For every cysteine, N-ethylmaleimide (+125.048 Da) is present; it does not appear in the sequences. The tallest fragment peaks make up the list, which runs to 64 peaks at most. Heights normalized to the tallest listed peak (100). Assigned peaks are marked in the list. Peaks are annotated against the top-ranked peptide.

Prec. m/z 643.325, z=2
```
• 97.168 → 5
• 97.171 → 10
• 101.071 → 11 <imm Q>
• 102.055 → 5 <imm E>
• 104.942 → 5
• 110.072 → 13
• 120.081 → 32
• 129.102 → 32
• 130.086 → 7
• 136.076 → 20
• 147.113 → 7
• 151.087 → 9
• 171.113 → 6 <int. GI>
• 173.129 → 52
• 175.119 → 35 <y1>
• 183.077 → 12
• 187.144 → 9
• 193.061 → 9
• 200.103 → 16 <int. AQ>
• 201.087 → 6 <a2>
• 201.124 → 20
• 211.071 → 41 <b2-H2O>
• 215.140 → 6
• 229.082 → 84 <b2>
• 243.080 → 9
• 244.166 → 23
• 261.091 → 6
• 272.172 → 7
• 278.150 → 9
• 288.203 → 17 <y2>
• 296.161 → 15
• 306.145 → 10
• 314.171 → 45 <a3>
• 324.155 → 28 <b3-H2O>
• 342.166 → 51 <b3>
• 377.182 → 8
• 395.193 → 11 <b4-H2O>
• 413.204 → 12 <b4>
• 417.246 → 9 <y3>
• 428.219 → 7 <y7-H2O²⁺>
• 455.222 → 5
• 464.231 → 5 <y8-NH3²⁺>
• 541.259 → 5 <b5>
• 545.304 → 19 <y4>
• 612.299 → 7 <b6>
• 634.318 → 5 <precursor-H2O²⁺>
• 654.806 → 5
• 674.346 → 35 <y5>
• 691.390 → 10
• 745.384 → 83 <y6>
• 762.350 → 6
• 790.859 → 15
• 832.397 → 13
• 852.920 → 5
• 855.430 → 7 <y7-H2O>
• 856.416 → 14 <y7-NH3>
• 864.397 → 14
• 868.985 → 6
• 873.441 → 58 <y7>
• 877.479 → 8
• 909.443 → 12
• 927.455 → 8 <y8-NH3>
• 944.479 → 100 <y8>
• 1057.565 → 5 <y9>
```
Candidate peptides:
  (+42.01)-EGIAQAEQEIR, 80%

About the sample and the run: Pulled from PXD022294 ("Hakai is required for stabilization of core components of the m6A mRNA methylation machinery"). The sample comes from Drosophila melanogaster. The sample: strain: S2R+; material: cells; genotype: control knockdown (lacZ dsRNA). Digestion of the proteins employed trypsin. Mass spectrometer: Q Exactive Plus. Fragmentation method: HCD.